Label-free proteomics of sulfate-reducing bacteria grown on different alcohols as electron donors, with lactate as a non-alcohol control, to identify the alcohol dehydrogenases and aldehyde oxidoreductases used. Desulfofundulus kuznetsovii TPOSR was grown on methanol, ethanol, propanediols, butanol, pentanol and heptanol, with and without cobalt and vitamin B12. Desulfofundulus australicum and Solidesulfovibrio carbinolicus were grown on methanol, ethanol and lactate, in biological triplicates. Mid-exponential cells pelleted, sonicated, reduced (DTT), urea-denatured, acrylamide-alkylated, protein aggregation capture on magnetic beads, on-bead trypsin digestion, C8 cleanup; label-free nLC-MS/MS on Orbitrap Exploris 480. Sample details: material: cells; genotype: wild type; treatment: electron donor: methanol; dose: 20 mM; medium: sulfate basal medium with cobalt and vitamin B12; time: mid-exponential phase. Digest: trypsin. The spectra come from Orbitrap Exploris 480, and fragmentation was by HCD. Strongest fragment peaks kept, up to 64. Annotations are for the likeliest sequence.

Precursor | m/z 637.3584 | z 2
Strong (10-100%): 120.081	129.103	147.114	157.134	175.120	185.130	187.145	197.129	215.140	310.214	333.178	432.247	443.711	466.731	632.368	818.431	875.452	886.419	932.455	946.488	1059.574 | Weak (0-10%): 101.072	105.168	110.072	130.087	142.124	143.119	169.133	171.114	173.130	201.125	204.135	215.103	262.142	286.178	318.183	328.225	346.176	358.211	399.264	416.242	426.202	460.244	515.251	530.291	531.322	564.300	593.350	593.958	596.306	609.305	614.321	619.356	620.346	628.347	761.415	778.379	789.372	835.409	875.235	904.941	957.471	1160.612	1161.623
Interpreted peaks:
| m/z | ion |
|---|---|
| 129.103 | y1-H2O+ |
| 130.087 | y1-NH3+ |
| 147.114 | y1+ |
| 157.134 | internal LA-CO |
| 173.130 | internal TV-CO |
| 185.130 | internal LA |
| 187.145 | a2+ |
| 197.129 | b2-H2O+ |
| 201.125 | internal TV |
| 215.140 | b2+ |
| 262.142 | y2+ |
| 286.178 | internal TLA |
| 310.214 | b3-H2O+ |
| 328.225 | b3+ |
| 333.178 | y3+ |
| 399.264 | b4+ |
| 432.247 | y4+ |
| 530.291 | y11++ |
| 531.322 | y5+ |
| 628.347 | parent-H2O++ |
| 632.368 | y6+ |
| 761.415 | y7+ |
| 818.431 | y8+ |
| 875.452 | y9+ |
| 946.488 | y10+ |
| 1059.574 | y11+ |
| 1160.612 | y12+ |
| 1161.623 | y12+ iso1 |
Candidates, best first: {"LTLAGGETVVADK": "99%"}
Error: +7.6 ppm; Share of listed intensity explained: 71%; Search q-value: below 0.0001; Protein: Dihydrolipoyl dehydrogenase (C3Y92_06225, A0A4P6HIH4); Protein positions: 249-261; Precursor neutral mass: 1272.702 Da
Further peaks fit a co-eluting peptide: GLFAPEAEPSEK, charge 2, m/z 637.82; its peaks: b2+ 171.114, b3+ 318.183, y4+ 460.244, y7+ 789.372, y8+ 886.419